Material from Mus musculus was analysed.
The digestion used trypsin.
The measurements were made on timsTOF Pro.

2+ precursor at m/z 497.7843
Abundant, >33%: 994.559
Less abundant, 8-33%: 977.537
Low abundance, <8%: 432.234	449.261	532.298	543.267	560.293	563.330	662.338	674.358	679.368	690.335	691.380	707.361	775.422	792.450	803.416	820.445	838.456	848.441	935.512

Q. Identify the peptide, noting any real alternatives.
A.
1. RFQQFIR, high

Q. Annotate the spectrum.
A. {"parent": 994.559, "b5": 707.361, "y6": 838.456, "b4": 560.293, "a6": 792.450, "b6": 820.445, "a5": 679.368, "b4-NH3": 543.267, "b3": 432.234, "y4": 563.330, "b5-NH3": 690.335, "a4": 532.298, "b6-NH3": 803.416, "y5-NH3": 674.358}

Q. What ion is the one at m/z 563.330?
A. m/z 563.330 is identified as y4, representing the last 4 residues (QFIR), charge 1+.

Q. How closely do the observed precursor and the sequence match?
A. The calculated m/z is 497.7827, so the error is +3.2 ppm.

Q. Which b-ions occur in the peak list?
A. b3, b4, b5 and b6.

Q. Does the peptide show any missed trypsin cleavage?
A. Uncut after R1; total 1.